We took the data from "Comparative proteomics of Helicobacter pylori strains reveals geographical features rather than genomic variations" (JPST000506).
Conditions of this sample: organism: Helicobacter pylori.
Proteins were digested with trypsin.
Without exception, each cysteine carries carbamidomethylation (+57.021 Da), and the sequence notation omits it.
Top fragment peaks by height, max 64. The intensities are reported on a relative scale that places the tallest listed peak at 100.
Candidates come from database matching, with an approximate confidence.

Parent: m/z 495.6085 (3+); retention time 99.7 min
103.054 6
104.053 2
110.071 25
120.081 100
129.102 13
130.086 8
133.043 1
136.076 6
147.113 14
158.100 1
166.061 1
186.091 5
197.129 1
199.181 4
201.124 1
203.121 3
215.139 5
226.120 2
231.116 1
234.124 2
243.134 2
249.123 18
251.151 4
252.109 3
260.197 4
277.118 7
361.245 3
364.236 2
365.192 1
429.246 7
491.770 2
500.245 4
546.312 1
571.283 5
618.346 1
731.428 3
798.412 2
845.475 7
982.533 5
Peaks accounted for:
  120.081 immonium F
  110.071 immonium H
  249.123 a2
  147.113 y1
  129.102 y1-H2O
  130.086 y1-NH3
  277.118 b2
  845.475 y7
  982.533 y8
  215.139 int. TL
  260.197 y2
  251.151 int. IH
  252.109 int. HN
  731.428 y6
  361.245 y3
  243.134 int. EI
  364.236 int. IIH
  491.770 y8++
  197.129 int. TL-H2O
  365.192 int. IHN
  618.346 y5
Match: FEIIHNLQETLK (99%)
Chemical formula: C68H109N17O20 | Theoretical neutral mass: 1483.8035 Da | Mass error: +0.1 ppm | Cleavages seen: 8 of 11 | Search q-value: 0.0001 | Order taken from the database: F1-E2, Q8-E9